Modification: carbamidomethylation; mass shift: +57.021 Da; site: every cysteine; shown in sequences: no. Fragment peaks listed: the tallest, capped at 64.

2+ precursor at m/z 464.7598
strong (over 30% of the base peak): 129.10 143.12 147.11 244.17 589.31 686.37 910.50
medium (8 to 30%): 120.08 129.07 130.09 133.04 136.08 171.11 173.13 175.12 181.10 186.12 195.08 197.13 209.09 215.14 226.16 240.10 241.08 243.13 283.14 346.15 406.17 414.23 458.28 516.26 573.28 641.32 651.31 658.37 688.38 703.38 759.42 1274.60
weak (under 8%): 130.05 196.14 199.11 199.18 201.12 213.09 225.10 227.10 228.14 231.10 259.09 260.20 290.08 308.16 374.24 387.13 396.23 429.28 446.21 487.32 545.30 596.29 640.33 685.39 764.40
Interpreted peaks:
| m/z | ion |
|---|---|
| 147.11 | y1 +K |
| 260.20 | y2 +L |
| 374.24 | y3 +N |
| 487.32 | y4 +I |
| 244.17 | y4^2+ |
| 129.10 | y1-18 |
| 130.09 | y1-17 |
| 685.39 | y6-18 |
| 686.37 | y6-17 |
| 209.09 | b2-17 |
| 651.31 | b6-18 |
Candidates, best first: {"QPESINLK": "98%"}
Modifications: none | Monoisotopic mass: 927.5025 Da | From protein: Partitioning defective 3 homolog B (PARD3B, Q8TEW8) | Location: 699-706 | Observed mass: 927.505 Da | Order not shown by the fragments: Q1-S4
Further peaks fit a co-eluting peptide: AVGDKLPECEAVCGKPK [z=4] - b2 171.11, b3 228.14, y4 429.28, y5 589.31, y6 688.38, y7 759.42

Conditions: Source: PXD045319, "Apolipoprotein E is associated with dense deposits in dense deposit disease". Organism: Homo sapiens. Experimental condition: material: laser-microdissected glomeruli (FFPE kidney biopsy). Enzyme used for proteolysis: trypsin.